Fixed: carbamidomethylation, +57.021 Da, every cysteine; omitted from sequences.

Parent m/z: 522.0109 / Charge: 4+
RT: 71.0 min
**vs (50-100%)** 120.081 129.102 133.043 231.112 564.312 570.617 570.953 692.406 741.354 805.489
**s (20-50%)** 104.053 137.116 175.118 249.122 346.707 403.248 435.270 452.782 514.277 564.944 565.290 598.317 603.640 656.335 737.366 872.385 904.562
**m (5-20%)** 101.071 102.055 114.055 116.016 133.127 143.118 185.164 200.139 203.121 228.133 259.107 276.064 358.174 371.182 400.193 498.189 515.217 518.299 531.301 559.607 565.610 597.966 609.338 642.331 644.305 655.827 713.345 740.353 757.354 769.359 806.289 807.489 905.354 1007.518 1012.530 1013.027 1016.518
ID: EFVRQDDCMVLKEFLR
Confidence: 99%
Modifications: only the fixed ones; Theoretical neutral mass: 2084.0183 Da; Intensity explained: 60%; Cleavages seen: 12 of 15; Source protein: Formin-like protein 1 (FMNL1, O95466); Measured neutral mass: 2084.014 Da; Order not fixed by the main ion series: E1-F2, R4-Q5, F14-L15
What each peak is:
- immonium Q, 101.071
- a1, 102.055
- immonium M, 104.053
- immonium F, 120.081
- immonium C(cam), 133.043
- y1, 175.118
- a2, 249.122
- b2-18, 259.107
- internal DC, 276.064
- y5(2+), 346.707
- b3-18, 358.174
- internal RQD, 400.193
- y6(2+), 403.248
- y3, 435.270
- y7(2+), 452.782
- b4-18, 514.277
- internal RQDD, 515.217
- y8(2+), 518.299
- internal FVRQ, 531.301
- y4, 564.312
- y13(3+), 570.617
- y13(3+) iso1, 570.953
- y9(2+), 598.317
- y14(3+), 603.640
- b5-18, 642.331
- y10(2+), 655.827
- y5, 692.406
- y11(2+), 713.345
- b6-18, 757.354
- y6, 805.489
- b7-18, 872.385
- y7, 904.562

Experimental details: Sample species: Homo sapiens. The sample: extract: whole proteome; method: triplex SILAC (light/medium/heavy), basic reversed-phase fractionation, Q Exactive; silac mix: light lenalidomide 1 uM, medium lenalidomide 10 uM, heavy DMSO; fraction: 13. The proteins underwent trypsin digestion. The fragmentation method was HCD.